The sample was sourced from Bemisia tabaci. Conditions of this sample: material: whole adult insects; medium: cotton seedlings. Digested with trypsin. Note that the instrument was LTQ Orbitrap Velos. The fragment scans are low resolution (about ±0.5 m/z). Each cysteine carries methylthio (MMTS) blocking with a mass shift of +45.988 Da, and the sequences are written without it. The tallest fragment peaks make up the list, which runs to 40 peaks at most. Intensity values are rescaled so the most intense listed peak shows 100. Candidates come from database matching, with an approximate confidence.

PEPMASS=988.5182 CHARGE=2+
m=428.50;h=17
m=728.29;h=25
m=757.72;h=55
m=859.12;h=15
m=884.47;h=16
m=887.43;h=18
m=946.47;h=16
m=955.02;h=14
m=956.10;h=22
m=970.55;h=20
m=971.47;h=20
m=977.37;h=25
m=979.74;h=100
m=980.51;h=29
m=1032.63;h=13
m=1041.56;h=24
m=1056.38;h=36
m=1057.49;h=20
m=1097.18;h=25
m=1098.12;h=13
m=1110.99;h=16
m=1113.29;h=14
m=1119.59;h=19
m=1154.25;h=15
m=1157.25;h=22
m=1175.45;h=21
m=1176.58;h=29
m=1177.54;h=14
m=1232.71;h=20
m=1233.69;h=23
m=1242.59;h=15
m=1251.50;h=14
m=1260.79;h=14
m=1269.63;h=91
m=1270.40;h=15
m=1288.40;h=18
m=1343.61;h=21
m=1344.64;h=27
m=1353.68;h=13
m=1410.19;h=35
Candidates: {"EMSDGITELIKIEQELK": "90%"}
Elemental formula: C85H146N20O31S
Monoisotopic mass: 1975.0184 Da
Cleavages seen: 4 of 16
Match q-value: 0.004
Precursor neutral mass: 1975.022 Da
Labelled peaks:
y7: 887.43
y10: 1242.59
y11: 1343.61
y13(2+): 757.72
precursor-H2O(2+): 979.74